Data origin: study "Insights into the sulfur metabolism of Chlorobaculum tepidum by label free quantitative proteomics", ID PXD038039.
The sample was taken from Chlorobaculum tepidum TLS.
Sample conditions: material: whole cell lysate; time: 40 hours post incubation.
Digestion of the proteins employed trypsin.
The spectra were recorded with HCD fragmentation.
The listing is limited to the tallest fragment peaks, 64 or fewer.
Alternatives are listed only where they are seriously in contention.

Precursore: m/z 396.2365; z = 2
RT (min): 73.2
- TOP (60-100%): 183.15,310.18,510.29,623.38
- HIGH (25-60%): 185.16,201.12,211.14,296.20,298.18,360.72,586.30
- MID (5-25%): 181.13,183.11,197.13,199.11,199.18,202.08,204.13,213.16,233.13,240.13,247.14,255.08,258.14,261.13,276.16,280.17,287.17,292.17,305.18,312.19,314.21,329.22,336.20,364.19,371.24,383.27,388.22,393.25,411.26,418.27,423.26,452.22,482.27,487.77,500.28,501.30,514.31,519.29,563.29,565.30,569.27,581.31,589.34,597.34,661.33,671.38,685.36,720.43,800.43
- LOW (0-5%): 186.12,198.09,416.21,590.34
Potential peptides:
1) APLSIYK, 0.99
Modifications: none | Molecular formula: C38H62N8O10 | Calculated monoisotopic mass: 790.4589 Da | Precursor mass error: -0.6 ppm | Bond coverage: 5 of 6 | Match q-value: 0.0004 | Source protein: CARDB domain-containing protein (CT0686, Q8KEK2) | Species: Chlorobaculum tepidum | Precursor neutral mass: 790.458 Da
Assignments:
310.18	y2
423.26	y3
510.29	y4
623.38	y5
312.19	y5++
720.43	y6
360.72	y6++
292.17	y2-H2O
280.17	internal-PLS-H2O
296.20	internal-LSI-H2O
298.18	internal-PLS
314.21	internal-LSI
364.19	internal-SIY
411.26	internal-PLSI